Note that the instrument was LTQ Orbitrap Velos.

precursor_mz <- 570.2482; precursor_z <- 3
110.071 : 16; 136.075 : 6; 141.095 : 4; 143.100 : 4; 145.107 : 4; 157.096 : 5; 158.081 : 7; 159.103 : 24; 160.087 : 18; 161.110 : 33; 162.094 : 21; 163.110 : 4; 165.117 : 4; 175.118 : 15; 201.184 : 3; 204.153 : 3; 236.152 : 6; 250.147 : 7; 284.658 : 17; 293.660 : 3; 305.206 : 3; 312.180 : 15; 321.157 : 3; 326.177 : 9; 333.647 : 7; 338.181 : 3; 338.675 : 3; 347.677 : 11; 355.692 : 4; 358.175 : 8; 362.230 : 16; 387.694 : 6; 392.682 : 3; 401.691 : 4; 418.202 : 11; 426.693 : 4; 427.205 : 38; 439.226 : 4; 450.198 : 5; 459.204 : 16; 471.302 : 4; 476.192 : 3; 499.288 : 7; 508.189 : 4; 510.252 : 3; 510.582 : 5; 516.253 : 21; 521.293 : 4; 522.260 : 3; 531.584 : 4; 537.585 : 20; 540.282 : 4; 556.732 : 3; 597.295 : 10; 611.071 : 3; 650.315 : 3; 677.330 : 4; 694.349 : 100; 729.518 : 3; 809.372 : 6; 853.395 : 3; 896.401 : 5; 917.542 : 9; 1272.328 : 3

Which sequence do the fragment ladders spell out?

The precursor has m/z 570.2482 and charge 3+, which gives a neutral mass of 1707.723 Da.

y ladder (C-terminus first), start = water + proton (19.018):
y1 175.118: +156.100 = R
y2 338.181: +163.063 = Y
y3 439.226: +101.045 = T
y4 540.282: +101.056 = T
y5 597.295: +57.013 = G
y6 694.349: +97.054 = P
y7 809.372: +115.023 = D
y8 896.401: +87.029 = S
Between the last y ion and the whole peptide (MH+): 812.33 = a stretch of undetermined residues

The b ladder begins at 1.007 (a proton) and is read from the N-terminus:
b1 362.230: +361.223 = G with the terminal +304.21
b2 499.288: +137.058 = H

Between the cleavages of b 499.288 and y 896.401, by the precursor mass: 314.05 = a stretch of undetermined residues

From these steps alone: [iTRAQ8plex]-GH<gap 314.05>SDPGTTYR.

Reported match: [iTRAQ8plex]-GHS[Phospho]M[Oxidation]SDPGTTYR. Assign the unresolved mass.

S[Phospho]M[Oxidation] weighs 314.034, for the gap of 314.05.
Whole peptide: calculated 1707.723 Da, measured 1707.723.

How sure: near certain
Labelled peaks: y1 at 175.118 | y2 at 338.181 | y3 at 439.226 | y4 at 540.282 | y5 at 597.295 | y6 at 694.349 | y6^2 at 347.677 | y7 at 809.372 | y8 at 896.401 | b1 at 362.230 | b2 at 499.288 | b2^2 at 250.147 | b3^2 at 333.647 | b6^2 at 508.189 | y2-NH3 at 321.157 | y4-H2O at 522.260 | y6-NH3 at 677.330 | y6-H2O^2 at 338.675 | b3-H3PO4^2 at 284.658 | b4-H3PO4^2 at 358.175 | b5-H3PO4^2 at 401.691 | b6-H3PO4^2 at 459.204 | a2 at 471.302 | precursor-H3PO4^3 at 537.585 | immonium H at 110.071 | immonium Y at 136.075 | intact tag at 305.206